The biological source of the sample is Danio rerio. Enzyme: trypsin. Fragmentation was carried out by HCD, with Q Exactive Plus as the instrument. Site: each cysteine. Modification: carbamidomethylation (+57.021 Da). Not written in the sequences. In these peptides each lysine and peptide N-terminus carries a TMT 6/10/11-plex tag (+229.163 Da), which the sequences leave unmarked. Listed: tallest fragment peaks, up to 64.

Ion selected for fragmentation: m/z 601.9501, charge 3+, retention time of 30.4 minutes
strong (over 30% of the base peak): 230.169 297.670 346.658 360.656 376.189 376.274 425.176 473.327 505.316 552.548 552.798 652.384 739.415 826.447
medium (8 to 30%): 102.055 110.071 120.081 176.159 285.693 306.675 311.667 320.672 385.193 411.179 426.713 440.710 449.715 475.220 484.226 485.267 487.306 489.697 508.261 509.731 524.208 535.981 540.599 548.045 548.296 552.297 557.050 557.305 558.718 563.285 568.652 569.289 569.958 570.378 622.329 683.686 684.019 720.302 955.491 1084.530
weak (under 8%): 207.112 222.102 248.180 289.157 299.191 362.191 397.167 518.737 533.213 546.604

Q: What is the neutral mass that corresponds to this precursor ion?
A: 1802.828 Da, where the mass equals 3 times (m/z − 1.00728).

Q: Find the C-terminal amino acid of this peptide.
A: That is lysine (K).

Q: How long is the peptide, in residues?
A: 10 residues in total.

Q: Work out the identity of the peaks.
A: 376.27 is y1 +K; 505.32 is y2 +E; 652.38 is y3 +F; 739.42 is y4 +S; 826.45 is y5 +S; 955.49 is y6 +E; 1084.53 is y7 +E; 397.17 is b1 +S(ph); 720.30 is b3 +WH; 360.66 is b3^2; 425.18 is b4^2 +E; 489.70 is b5^2 +E; 533.21 is b6^2 +S; 487.31 is y2-H2O; 485.27 is b2-H3PO4; 622.33 is b3-H3PO4; 311.67 is b3-H3PO4^2; 376.19 is b4-H3PO4^2; 440.71 is b5-H3PO4^2; 484.23 is b6-H3PO4^2; 524.21 is b6-H2O^2; 569.29 is precursor-H3PO4^3; 102.06 is E immonium; 110.07 is H immonium; 120.08 is F immonium; 230.17 is intact tag

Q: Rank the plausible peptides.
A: S(ph)WHEESSFEK
Conf.: confident

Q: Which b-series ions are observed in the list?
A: b1, b3, b4, b5 and b6.